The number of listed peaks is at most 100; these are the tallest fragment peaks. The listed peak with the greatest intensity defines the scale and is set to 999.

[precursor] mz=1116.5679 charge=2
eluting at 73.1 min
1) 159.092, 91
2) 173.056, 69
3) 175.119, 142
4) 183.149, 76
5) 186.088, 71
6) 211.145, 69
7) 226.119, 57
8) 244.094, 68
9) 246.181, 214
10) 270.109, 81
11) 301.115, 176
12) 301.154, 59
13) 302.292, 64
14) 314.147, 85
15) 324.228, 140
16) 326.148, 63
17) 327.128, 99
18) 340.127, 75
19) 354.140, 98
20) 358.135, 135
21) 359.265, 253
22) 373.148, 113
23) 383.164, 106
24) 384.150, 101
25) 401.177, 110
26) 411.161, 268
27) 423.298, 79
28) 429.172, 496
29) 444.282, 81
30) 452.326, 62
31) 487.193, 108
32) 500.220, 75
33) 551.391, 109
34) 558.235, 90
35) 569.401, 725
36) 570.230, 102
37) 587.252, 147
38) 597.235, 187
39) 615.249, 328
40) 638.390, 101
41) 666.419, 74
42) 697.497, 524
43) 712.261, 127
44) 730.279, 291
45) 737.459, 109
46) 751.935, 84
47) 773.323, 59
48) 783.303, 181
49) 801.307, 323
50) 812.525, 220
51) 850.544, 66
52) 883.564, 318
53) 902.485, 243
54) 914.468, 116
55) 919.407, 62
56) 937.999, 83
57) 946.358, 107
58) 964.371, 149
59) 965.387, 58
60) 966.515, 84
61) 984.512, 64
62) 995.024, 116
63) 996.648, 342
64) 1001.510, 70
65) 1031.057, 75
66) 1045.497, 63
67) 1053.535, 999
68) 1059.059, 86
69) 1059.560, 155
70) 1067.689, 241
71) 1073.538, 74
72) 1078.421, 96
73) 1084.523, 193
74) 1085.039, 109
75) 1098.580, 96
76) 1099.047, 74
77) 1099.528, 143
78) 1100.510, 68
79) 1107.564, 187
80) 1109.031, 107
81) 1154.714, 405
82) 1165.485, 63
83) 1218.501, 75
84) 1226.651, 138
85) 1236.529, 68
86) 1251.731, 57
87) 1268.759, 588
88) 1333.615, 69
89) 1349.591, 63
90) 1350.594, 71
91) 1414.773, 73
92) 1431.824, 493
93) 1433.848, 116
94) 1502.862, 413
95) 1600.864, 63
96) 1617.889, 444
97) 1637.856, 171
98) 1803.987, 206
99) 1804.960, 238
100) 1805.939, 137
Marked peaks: 246.181 is y(2) +VK | 359.265 is y(3) +L | 569.401 is y(5) +PI | 697.497 is y(6) +K | 812.525 is y(7) +D | 883.564 is y(8) +A | 996.648 is y(9) +L | 1067.689 is y(10) +A | 1154.714 is y(11) +S | 1268.759 is y(12) +N | 1431.824 is y(13) +Y | 1502.862 is y(14) +A | 751.935 is y(14)^2 | 1617.889 is y(15) +D | 1803.987 is y(16) +W | 902.485 is y(16)^2 | 937.999 is y(17)^2 +A | 966.515 is y(18)^2 +G | 995.024 is y(19)^2 +G | 1059.059 is y(21)^2 +GA | 173.056 is b(2) +DG | 244.094 is b(3) +A | 301.115 is b(4) +G | 358.135 is b(5) +G | 429.172 is b(6) +A | 615.249 is b(7) +W | 730.279 is b(8) +D | 801.307 is b(9) +A | 964.371 is b(10) +Y | 1078.421 is b(11) +N | 1349.591 is b(14) +SAL | 1251.731 is y(12)-NH3 | 1414.773 is y(13)-NH3 | 1600.864 is y(15)-NH3 | 340.127 is b(5)-H2O | 411.161 is b(6)-H2O | 597.235 is b(7)-H2O | 712.261 is b(8)-H2O | 783.303 is b(9)-H2O | 946.358 is b(10)-H2O | 1218.501 is b(13)-H2O | 401.177 is a(6) | 773.323 is a(9) | 1107.564 is precursor-H2O^2 | 183.149 is internal PI-CO | 186.088 is internal GAG | 211.145 is internal PI | 324.228 is internal PIL | 373.148 is internal AWD | 423.298 is internal PILV | 452.326 is internal KPIL | 159.092 is imm W | 1059.560 is y(21)^2 M+1 | 1350.594 is b(14) M+1
Candidates, best first:
- DGAGGAWDAYNSALADKPILVK | 99%
PTMs: none; Calculated monoisotopic mass: 2231.1222 Da; Precursor error: -0.4 ppm; Explained intensity: 67%; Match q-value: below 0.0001; Source protein: Uncharacterized protein (Esi_0010_0105, D8LC10); Species: Ectocarpus siliculosus; Residues the ladder does not order: P18-I19, V21-K22

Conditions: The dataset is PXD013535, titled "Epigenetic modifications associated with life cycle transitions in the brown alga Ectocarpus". Origin (species): Ectocarpus siliculosus. Sample conditions: strain: Ec32; material: histones from isolated nuclei; extract: acid-extracted histones, SDS-PAGE gel band, protease digest. Proteolytic enzyme: trypsin. Note that the data were acquired on Q Exactive HF-X with HCD fragmentation.